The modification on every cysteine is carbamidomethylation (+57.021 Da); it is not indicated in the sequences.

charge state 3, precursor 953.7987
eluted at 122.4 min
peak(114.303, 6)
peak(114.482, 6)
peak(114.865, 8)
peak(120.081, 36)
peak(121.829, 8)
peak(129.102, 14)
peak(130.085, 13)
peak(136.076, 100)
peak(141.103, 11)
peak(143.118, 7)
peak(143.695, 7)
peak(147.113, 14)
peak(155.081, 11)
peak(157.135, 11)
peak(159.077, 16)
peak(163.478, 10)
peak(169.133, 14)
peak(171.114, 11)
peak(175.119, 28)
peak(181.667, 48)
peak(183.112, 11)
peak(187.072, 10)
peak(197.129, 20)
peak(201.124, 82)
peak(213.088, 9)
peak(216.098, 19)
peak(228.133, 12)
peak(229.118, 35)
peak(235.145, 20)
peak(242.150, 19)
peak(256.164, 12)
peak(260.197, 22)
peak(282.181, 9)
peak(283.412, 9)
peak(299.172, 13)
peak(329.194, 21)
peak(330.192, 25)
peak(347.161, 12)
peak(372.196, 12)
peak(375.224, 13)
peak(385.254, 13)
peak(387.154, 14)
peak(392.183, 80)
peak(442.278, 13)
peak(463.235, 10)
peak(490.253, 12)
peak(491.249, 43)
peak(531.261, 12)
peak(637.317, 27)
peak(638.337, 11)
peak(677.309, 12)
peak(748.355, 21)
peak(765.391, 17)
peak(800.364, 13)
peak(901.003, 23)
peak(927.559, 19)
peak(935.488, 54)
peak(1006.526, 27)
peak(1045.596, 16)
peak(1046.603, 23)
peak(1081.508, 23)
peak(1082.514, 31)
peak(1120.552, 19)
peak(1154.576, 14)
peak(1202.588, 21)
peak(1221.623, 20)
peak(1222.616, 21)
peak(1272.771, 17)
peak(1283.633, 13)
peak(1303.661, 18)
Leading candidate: DLYVIDCGLGSLNAFTNAGLQFDDLK
Assignment confidence: 99%
Modifications: only the fixed ones | Molecular formula: C127H195N31O42S | Precursor mass error: -1.9 ppm | Matched intensity: 53% | Cleavages seen: 13 of 25 | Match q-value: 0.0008 | Taxon: Mycobacterium tuberculosis | Order taken from the database: D1-L2, I5-F15, G19-L20
Peak identities: 136.08 = Y immonium, 201.12 = a2, 392.18 = b3, 935.49 = y8, 491.25 = b4, 120.08 = F immonium, 229.12 = b2, 1006.53 = y9, 637.32 = y5, 260.20 = y2, 748.36 = y6-NH3, 1222.62 = y11 iso1, 1221.62 = y11, 242.15 = int(LQ), 216.10 = int(TN), 1120.55 = y10, 765.39 = y6, 147.11 = y1, 129.10 = y1-H2O, 299.17 = int(LNA), 375.22 = y3, 130.09 = y1-NH3, 490.25 = y4, 228.13 = int(LN), 171.11 = int(GL), 143.12 = int(GL-CO)

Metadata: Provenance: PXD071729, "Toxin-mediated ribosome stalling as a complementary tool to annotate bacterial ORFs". This sample is of Mycobacterium tuberculosis H37Rv origin. The protease used was trypsin. Tandem mass spectra were obtained on Orbitrap Eclipse.